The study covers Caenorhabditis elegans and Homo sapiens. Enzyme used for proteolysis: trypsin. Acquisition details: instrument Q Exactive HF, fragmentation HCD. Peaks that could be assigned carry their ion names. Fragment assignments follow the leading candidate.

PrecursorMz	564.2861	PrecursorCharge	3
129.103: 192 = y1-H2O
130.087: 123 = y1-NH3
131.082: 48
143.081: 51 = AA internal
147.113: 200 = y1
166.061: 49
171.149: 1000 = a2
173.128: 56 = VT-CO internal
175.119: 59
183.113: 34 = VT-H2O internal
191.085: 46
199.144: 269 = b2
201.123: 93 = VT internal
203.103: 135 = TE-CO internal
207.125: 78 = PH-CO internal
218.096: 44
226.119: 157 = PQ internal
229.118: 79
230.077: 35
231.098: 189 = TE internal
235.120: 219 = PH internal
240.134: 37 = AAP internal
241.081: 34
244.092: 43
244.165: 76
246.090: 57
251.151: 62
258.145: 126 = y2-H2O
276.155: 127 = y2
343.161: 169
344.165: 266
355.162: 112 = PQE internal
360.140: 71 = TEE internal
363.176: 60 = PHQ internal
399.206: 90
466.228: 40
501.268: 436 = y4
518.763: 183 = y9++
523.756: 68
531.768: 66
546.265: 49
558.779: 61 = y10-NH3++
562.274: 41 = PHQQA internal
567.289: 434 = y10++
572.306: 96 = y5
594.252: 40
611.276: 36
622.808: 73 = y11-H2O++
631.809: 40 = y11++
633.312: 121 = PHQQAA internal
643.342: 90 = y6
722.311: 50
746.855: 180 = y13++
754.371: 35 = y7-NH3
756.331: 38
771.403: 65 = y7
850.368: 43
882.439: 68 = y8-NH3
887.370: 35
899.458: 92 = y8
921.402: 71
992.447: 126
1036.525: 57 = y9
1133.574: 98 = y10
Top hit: VVTEEPHQQAAPQEK [0.99]
Calculated monoisotopic mass: 1689.8322 Da
Precursor mass error: +2.5 ppm
Intensity explained: 75%
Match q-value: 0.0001
Precursor neutral mass: 1689.836 Da
Residues whose order the peaks leave open: T3-E4, P12-Q13